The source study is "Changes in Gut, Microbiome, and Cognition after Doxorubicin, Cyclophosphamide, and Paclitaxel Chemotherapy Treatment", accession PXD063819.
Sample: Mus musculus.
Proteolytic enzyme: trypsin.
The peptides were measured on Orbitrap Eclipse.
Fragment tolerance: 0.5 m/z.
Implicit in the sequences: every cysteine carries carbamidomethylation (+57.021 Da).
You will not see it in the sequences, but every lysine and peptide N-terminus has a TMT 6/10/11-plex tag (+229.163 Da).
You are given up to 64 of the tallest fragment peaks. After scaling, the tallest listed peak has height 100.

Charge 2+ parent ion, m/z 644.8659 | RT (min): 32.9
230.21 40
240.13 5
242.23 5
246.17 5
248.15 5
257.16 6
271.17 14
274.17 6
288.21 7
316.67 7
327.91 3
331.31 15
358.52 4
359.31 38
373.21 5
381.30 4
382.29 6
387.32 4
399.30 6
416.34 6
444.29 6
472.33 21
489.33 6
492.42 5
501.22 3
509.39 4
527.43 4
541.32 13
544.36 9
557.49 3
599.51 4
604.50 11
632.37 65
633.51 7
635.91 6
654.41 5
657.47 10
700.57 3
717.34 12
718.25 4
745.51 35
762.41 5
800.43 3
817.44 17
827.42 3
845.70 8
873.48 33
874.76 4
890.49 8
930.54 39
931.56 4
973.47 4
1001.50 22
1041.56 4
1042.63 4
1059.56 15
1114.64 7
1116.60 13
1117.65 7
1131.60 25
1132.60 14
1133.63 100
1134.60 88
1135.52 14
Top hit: ELCIQQLR [almost certain, 99%]
Formula: C52[13C]4H98N15[15N]O16S
Theoretical neutral mass: 1287.7172 Da
Cleavages seen: 7 of 7
Organism: Mus musculus
Measured neutral mass: 1287.717 Da
Order taken from the database: none
What each peak is: b3 632.37; y7 930.54; b1 359.31; b4 745.51; b5 873.48; b6 1001.50; b2 472.33; y6 817.44; a1 331.31; y2-NH3 271.17; a3 604.50; y5 657.47; y4 544.36; b7 1114.64; b3 isotope 633.51; y2 288.21; precursor-H2O^2 635.91; y3 416.34; a2 444.29; y3-NH3 399.30; y4-NH3 527.43; y7 isotope 931.56; y6-NH3 800.43